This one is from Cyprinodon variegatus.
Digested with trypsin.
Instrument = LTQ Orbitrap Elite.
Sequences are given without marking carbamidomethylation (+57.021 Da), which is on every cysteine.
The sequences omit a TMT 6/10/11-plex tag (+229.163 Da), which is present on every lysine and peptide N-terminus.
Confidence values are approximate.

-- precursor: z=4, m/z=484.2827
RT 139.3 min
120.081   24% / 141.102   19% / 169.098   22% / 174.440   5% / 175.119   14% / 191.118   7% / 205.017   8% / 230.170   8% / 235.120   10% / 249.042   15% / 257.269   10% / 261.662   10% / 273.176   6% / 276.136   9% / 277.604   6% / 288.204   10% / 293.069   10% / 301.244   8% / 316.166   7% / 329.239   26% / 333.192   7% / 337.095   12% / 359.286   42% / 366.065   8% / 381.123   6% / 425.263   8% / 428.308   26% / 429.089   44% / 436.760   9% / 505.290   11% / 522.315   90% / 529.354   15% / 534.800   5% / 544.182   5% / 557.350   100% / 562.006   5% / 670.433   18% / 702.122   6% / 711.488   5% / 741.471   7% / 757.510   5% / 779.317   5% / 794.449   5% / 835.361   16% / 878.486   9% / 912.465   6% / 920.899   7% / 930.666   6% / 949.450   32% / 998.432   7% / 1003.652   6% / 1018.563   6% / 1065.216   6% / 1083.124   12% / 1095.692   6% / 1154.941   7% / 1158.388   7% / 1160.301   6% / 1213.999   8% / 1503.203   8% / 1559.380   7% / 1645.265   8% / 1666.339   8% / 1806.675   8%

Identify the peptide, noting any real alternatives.
VVEIAPAFQLDPHLR (very strong, 99%)

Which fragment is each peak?
175.119 is y1; 288.204 is y2; 425.263 is y3; 522.315 is y4; 261.662 is y4^2; 878.486 is y7; 329.239 is b1; 428.308 is b2; 557.350 is b3; 670.433 is b4; 741.471 is b5; 505.290 is y4-17; 301.244 is a1; 529.354 is a3; 141.102 is int. AP-28; 169.098 is int. AP; 235.120 is int. PH; 276.136 is int. FQ; 316.166 is int. PAF; 120.081 is imm(F); 230.170 is tag ion

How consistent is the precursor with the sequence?
Computed m/z 484.2820, giving +1.5 ppm error.